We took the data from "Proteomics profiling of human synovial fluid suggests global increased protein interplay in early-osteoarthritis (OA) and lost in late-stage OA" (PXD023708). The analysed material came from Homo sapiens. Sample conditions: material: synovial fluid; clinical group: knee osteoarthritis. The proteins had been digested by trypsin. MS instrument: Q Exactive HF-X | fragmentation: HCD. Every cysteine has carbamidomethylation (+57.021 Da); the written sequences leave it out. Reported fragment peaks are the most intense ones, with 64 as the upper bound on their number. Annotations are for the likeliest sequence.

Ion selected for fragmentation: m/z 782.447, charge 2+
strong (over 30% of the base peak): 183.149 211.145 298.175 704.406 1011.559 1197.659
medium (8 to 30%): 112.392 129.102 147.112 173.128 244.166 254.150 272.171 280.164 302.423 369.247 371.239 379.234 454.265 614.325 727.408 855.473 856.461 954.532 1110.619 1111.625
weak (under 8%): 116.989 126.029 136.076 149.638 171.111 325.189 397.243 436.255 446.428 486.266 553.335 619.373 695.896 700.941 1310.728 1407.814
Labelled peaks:
mz,ion
129.102,a2
183.149,internal PL-CO
211.145,internal PL
254.150,b3
272.171,y2
280.164,internal PLS-H2O
298.175,internal PLS
371.239,y3
397.243,internal VPLS
436.255,b5-H2O
454.265,b5
486.266,y4
553.335,b6
614.325,y5
695.896,y13-NH3++
704.406,y13++
727.408,y6
855.473,y7
954.532,y8
1011.559,y9
1110.619,y10
1111.625,y10 isotope
1197.659,y11
1310.728,y12
Best candidate: GVPLSVGVQLQDVPR 99%
PTMs: none | Elemental formula: C69H118N20O21 | Calculated monoisotopic mass: 1562.8780 Da | Matched intensity: 80% | Backbone bonds with an ion: 12 of 14 | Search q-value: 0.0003 | Measured neutral mass: 1562.879 Da